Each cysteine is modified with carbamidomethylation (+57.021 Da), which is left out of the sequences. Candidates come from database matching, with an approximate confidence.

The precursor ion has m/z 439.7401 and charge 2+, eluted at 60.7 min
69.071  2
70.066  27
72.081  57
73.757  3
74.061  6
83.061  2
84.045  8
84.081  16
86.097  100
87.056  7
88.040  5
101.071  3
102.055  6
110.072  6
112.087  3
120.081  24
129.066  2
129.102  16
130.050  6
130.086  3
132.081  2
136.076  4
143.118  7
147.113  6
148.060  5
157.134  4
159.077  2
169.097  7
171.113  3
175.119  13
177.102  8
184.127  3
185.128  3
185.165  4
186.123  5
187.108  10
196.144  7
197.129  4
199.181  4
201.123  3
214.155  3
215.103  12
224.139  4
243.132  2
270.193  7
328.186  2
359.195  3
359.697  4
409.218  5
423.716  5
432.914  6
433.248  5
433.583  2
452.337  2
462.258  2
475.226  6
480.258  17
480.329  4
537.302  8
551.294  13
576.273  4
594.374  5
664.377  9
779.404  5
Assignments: 175.119: y1 +R, 409.218: y3 +AY, 480.258: y4 +A, 551.294: y5 +A, 664.377: y6 +L, 779.404: y7 +D, 215.103: b2 +VD, 328.186: b3 +L, 187.108: a2, 157.134: int. LA-CO, 185.128: int. LA, 72.081: imm(V), 86.097: imm(L/I), 88.040: imm(D), 112.087: imm(R-NH3), 136.076: imm(Y)
Putative IDs:
#1 VDLAAAYR, probability 99%
Molecular formula: C39H63N11O12
Calculated monoisotopic mass: 877.4658 Da
Error: -0.1 ppm
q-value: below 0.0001
Protein: Class II aldolase/adducin N-terminal domain-containing protein (NEMVEDRAFT_v1g97774, A7RYC2)
Position in protein: 11-18
Taxon: Nematostella vectensis
Residues whose order the peaks leave open: A6-Y7

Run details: The sample analysed here came from Nematostella vectensis. Digestion: trypsin. The instrument was Q Exactive, and the fragmentation method was HCD.